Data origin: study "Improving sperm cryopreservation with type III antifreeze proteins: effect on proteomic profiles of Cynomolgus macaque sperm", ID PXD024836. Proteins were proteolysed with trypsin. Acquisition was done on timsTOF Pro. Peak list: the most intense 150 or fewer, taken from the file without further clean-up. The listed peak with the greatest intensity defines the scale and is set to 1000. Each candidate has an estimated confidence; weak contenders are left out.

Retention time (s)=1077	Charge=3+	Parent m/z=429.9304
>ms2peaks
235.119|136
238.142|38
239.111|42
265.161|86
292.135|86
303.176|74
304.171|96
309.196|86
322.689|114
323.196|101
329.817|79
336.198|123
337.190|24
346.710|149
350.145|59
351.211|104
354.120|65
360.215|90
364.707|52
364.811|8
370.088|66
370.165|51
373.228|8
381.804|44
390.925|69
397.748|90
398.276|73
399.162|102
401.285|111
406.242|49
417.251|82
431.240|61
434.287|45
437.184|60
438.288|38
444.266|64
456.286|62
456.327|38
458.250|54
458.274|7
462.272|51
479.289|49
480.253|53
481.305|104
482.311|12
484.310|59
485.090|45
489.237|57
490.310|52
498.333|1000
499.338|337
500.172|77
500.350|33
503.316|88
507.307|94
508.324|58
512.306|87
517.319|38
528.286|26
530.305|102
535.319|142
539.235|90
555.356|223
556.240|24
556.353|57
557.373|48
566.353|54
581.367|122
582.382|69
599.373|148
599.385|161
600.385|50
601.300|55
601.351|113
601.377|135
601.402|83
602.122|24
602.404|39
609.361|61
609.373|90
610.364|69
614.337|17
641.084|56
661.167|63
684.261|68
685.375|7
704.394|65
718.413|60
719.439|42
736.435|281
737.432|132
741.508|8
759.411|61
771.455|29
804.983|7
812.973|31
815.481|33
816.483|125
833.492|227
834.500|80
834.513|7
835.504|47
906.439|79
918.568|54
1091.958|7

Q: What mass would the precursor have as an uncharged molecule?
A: (m/z − 1.00728) × 3 = 1286.769 Da.

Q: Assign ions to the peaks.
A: y3 = 401.285 | y4 = 498.333 | y5 = 599.385 | y6 = 736.435 | y7 = 833.492 | y7(2+) = 417.251 | y8(2+) = 481.305 | b8(2+) = 444.266 | y5-H2O = 581.367 | y6-NH3(2+) = 360.215 | y7-H2O = 815.481 | y7-NH3 = 816.483 | b3-H2O = 309.196 | b5-NH3 = 535.319 | b6-H2O(2+) = 336.198 | y4+i = 499.338 | y5+i = 600.385 | y6+i = 737.432 | y7+i = 834.500 | y7+2i = 835.504

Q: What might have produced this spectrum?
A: {"QVVKPHTPLIR": "firm"}

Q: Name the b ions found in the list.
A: b8.

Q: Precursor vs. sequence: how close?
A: theoretical_mz=429.9347; error=-10.0 ppm.